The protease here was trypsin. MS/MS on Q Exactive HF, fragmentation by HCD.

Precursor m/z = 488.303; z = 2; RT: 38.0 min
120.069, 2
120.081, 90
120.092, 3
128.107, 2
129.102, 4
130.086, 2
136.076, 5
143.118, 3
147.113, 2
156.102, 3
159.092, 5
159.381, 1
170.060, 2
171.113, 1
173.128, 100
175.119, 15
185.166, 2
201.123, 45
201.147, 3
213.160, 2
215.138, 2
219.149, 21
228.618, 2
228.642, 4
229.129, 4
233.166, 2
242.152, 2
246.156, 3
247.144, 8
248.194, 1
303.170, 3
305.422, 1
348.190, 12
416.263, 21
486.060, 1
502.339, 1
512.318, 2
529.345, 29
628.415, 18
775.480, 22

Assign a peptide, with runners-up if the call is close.
SLFVLGIAR [very high, 99%]

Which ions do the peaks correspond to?
ion	m/z
imm(F)	120.081
int(LG-28)	143.118
int(LG)	171.113
a2	173.128
y1	175.119
int(VL-28)	185.166
b2	201.123
int(VL)	213.160
int(FV-28)	219.149
y2-17	229.129
int(GIA)	242.152
y2	246.156
int(FV)	247.144
b3	348.190
y4	416.263
y5-17	512.318
y5	529.345
y6	628.415
y7	775.480

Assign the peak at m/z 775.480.
m/z: 775.480 | Ion: y7 | Description: the last 7 residues (FVLGIAR), charge 1+

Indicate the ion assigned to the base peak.
m/z 173.128 is due to a2, that is, the first 2 residues (SL), charge 1+, minus CO.

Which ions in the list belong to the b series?
b2 and b3.

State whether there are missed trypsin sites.
Count: 0.